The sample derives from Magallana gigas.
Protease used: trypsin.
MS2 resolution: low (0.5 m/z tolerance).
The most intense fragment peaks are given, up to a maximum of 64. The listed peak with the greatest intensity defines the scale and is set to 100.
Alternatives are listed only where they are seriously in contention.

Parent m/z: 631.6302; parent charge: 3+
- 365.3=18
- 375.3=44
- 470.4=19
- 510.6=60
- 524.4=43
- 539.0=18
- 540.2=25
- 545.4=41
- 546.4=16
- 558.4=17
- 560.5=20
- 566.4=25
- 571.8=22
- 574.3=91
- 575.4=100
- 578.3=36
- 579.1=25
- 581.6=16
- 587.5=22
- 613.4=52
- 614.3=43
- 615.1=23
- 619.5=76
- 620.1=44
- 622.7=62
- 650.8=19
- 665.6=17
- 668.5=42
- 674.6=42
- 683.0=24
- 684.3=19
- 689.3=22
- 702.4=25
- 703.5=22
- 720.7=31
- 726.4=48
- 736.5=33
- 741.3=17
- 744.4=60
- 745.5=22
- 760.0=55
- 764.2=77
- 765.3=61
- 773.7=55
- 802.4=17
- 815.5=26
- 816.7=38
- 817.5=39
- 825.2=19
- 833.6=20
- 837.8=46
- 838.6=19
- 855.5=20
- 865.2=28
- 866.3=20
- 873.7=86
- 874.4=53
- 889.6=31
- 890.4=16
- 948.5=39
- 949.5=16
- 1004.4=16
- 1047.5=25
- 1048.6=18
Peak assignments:
375.3 y3
545.4 y5
674.6 y6
802.4 y7
575.4 y10²⁺
668.5 y11²⁺
773.7 y13²⁺
558.4 b5
744.4 b6
760.0 b13²⁺
470.4 y4-H2O
855.5 b7-H2O
865.2 b15-H2O²⁺
745.5 b6 13C
Match: EMSPLWEM(ox)AQEGIDIK [high]
Chemical formula: C82H129N19O28S2
Calculated mass: 1891.8696 Da
Intensity explained: 25%
Bonds covered: 7 of 15
Order not shown by the fragments: E1-S3, P4-L5, E7-A9, G12-I13, D14-K16